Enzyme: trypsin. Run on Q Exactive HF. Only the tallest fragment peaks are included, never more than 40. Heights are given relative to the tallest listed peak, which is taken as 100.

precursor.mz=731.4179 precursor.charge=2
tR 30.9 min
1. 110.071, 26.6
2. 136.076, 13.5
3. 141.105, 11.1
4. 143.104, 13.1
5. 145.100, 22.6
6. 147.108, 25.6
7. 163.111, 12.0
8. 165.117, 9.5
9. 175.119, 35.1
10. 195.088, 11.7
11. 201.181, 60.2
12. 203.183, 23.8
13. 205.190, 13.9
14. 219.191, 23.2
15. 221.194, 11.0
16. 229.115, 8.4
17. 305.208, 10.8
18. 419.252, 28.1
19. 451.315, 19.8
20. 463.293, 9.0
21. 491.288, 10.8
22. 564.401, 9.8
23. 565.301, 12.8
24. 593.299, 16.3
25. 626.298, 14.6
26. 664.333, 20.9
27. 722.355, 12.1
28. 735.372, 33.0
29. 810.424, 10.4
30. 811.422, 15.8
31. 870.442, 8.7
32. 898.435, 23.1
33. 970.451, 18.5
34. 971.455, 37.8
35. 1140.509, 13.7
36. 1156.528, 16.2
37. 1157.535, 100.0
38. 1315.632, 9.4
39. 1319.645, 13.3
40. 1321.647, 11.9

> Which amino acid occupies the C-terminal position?
Residue: lysine (K).

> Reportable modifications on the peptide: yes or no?
The answer is yes: an iTRAQ 8-plex tag on the N-terminus, propionamide on C2 and an iTRAQ 8-plex tag on K7.

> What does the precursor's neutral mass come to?
Neutral mass = 2 × (m/z − 1.00728) = 1460.821 Da.

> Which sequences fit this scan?
(itraq8)-NC(pam)AAYLK(itraq8) (probable)

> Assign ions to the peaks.
136.076 is immonium Y, 419.252 is b1, 451.315 is y1, 564.401 is y2, 565.301 is a2, 593.299 is b2, 664.333 is b3, 735.372 is b4, 870.442 is a5, 898.435 is b5

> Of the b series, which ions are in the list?
b1, b2, b3, b4 and b5.

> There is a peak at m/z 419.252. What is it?
m/z 419.252 corresponds to b1, i.e. the first residue (N), charge 1+.

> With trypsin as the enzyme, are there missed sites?
There are none.